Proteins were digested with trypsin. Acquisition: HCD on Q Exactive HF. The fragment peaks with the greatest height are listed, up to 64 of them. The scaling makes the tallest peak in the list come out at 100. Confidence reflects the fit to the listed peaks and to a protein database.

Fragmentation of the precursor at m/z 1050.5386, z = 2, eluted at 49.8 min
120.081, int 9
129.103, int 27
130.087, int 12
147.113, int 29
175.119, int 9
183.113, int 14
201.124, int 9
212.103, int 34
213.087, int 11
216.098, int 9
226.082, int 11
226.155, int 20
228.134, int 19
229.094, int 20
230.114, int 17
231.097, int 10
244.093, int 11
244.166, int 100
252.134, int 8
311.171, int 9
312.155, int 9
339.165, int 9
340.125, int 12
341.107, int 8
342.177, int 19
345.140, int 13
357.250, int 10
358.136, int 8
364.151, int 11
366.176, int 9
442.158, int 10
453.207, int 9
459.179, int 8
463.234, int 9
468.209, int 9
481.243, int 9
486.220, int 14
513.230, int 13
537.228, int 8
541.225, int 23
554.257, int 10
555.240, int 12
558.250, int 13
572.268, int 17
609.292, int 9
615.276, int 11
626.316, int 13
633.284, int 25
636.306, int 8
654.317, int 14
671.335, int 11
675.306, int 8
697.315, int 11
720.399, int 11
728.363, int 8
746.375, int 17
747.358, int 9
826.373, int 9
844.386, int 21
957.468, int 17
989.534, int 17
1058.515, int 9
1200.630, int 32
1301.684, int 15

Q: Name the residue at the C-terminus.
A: Lysine, symbol K.

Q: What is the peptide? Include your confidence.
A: VTENNLQTPNPTASEFIPK
Reliability: confident, 99%
Other possibilities: none in contention

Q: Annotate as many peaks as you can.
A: 147.113: y1, 244.166: y2, 357.250: y3, 720.399: y6, 989.534: y9, 1200.630: y11, 1301.684: y12, 201.124: b2, 558.250: b5, 671.335: b6, 129.103: y1-H2O, 130.087: y1-NH3, 226.155: y2-H2O, 183.113: b2-H2O, 312.155: b3-H2O, 541.225: b5-NH3, 654.317: b6-NH3, 340.125: int ENN-H2O, 342.177: int NNL, 345.140: int TEN, 358.136: int ENN, 364.151: int SEF, 481.243: int PNPTA, 486.220: int PTASE, 633.284: int PTASEF, 120.081: immonium F

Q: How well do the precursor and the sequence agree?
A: +4.4 ppm, based on a calculated m/z of 1050.5340.